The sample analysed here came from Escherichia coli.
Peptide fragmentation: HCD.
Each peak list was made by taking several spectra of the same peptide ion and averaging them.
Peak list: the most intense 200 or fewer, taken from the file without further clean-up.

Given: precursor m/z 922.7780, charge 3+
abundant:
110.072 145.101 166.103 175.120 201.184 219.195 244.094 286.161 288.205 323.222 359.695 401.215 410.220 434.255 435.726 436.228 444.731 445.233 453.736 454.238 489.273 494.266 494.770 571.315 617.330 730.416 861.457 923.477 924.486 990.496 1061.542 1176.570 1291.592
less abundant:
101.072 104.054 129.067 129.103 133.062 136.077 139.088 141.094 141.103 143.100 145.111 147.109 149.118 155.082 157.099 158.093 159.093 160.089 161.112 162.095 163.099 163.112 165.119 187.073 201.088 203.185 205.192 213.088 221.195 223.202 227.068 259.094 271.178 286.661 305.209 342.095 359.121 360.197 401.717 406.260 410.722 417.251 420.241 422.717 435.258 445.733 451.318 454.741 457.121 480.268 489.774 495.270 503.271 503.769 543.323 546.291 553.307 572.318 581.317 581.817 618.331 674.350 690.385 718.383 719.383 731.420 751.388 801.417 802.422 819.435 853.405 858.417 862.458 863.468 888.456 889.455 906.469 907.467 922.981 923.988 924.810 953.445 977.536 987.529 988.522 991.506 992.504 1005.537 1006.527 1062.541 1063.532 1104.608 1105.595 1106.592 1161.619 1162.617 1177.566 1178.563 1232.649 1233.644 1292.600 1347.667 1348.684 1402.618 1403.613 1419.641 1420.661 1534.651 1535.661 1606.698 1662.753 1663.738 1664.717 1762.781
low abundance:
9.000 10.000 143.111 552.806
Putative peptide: [iTRAQ8plex]-EHFTSVVGADQDDAEMLAEELR 99%
Mods: an iTRAQ 8-plex tag on the N-terminus
Monoisotopic mass: 2765.3121 Da
Share of listed intensity explained: 71%
Protein: Catabolite repressor/activator (cra, P0ACP1)
Position in protein: 154-175
Organism: Escherichia coli
Ion assignments:
444.731  b5-H2O 2+
453.736  b5 2+
434.255  b1
175.120  y1
571.315  b2
110.072  imm(H)
445.233  b5-H2O 2+ 13C
617.330  y5
288.205  y2
494.266  b6-H2O 2+
861.457  y7
286.161  b2 2+
410.220  b4 2+
454.238  b5 2+ 13C
1061.542  y9
990.496  y8
1291.592  y11
244.094  internal-DQ
730.416  y6
1176.570  y10
494.770  b6-H2O 2+ 13C
359.695  b3 2+
401.215  b4-H2O 2+
718.383  b3
862.458  y7 13C
888.456  b5-H2O
1662.753  y15
503.271  b6 2+
101.072  imm(Q)
1177.566  y10 13C
410.722  b4 2+ 13C
1104.608  b7
1292.600  y11 13C
1663.738  y15 13C
1062.541  y9 13C
987.529  b6-H2O
1005.537  b6
546.291  y4
305.209  intact tag
157.099  internal-VG
906.469  b5
731.420  y6 13C
991.506  y8 13C
417.251  y3
889.455  b5-H2O 13C
543.323  a2
259.094  internal-EE
572.318  b2 13C
360.197  b3 2+ 13C
801.417  b4-H2O
445.733  b5-H2O 2+ 13C2
129.067  internal-GA
863.468  y7 13C2
201.088  internal-AE
1402.618  y12-NH3
1403.613  y12-NH3 13C
422.717  y7-NH3 2+
581.317  b8 2+
1063.532  y9 13C2
819.435  b4
977.536  a6
1105.595  b7 13C
618.331  y5 13C
907.467  b5 13C
1535.661  y13 13C
1664.717  y15 13C2
1419.641  y12
1006.527  b6 13C
988.522  b6-H2O 13C
1232.649  b9
435.258  b1 13C
359.121  internal-DQD
853.405  b13 2+
158.093  y1-NH3
1534.651  y13
690.385  a3
495.270  b6-H2O 2+ 13C2
953.445  b15 2+
992.504  y8 13C2
1233.644  b9 13C
719.383  b3 13C
581.817  b8 2+ 13C
503.769  b6 2+ 13C
1178.563  y10 13C2
553.307  b2-H2O
674.350  b10 2+
1162.617  b8 13C
401.717  b4-H2O 2+ 13C
1420.661  y12 13C
271.178  y2-NH3
454.741  b5 2+ 13C2
1106.592  b7 13C2
104.054  imm(M)
129.103  internal-VG-CO
286.661  b2 2+ 13C
406.260  a1
187.073  internal-AD
802.422  b4-H2O 13C
1161.619  b8
552.806  b7 2+